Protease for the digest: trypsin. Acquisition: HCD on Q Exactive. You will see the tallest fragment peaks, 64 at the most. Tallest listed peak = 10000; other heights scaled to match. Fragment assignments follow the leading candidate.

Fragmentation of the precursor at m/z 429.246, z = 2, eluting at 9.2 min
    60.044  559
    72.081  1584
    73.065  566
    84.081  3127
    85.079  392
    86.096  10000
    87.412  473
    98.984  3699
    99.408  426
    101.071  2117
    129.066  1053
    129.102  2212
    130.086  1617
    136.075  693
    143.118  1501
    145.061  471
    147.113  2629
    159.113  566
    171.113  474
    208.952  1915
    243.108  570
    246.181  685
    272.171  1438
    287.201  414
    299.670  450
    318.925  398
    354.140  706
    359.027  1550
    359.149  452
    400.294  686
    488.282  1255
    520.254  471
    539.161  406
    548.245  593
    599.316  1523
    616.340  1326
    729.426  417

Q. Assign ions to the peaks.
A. 72.081 is immonium V, 84.081 is immonium K-NH3, 86.096 is immonium L/I, 101.071 is a2, 129.066 is b2, 129.102 is y1-H2O, 130.086 is y1-NH3, 143.118 is int. GL-CO, 147.113 is y1, 171.113 is int. GL, 243.108 is int. QN, 246.181 is y2, 488.282 is y4, 599.316 is y5-NH3, 616.340 is y5, 729.426 is y6

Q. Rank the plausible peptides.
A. AGLQNQVK [confident]

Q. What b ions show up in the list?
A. b2.